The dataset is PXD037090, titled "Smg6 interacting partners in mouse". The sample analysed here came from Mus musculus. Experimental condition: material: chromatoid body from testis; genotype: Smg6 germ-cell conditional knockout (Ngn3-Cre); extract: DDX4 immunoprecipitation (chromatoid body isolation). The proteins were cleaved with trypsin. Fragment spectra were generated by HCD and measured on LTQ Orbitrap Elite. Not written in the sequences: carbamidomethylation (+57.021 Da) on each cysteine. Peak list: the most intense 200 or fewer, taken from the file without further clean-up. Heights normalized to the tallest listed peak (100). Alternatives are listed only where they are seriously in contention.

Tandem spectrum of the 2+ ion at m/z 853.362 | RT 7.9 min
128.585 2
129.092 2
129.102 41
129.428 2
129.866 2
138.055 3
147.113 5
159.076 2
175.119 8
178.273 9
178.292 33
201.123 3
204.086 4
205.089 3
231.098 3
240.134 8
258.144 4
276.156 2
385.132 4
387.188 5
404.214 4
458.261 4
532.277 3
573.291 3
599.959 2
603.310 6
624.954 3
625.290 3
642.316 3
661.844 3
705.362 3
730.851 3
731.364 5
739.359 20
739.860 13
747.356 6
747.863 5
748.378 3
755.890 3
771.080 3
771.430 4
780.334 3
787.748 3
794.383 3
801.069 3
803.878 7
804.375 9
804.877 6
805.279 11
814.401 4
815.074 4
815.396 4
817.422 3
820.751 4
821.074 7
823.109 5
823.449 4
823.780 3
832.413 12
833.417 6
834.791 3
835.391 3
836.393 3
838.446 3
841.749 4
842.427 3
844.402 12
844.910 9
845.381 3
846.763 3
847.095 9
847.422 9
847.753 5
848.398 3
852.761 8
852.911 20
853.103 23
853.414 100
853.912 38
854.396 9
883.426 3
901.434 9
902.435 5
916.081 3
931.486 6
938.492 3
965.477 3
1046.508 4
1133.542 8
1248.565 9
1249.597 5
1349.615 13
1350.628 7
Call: KVQQGSADSPGDDTEGD
Estimated confidence: 0.60
Ion assignments: 805.279 (y8), 814.401 (b8), 883.426 (b9-H2O), 901.434 (b9), 902.435 (b9 iso1)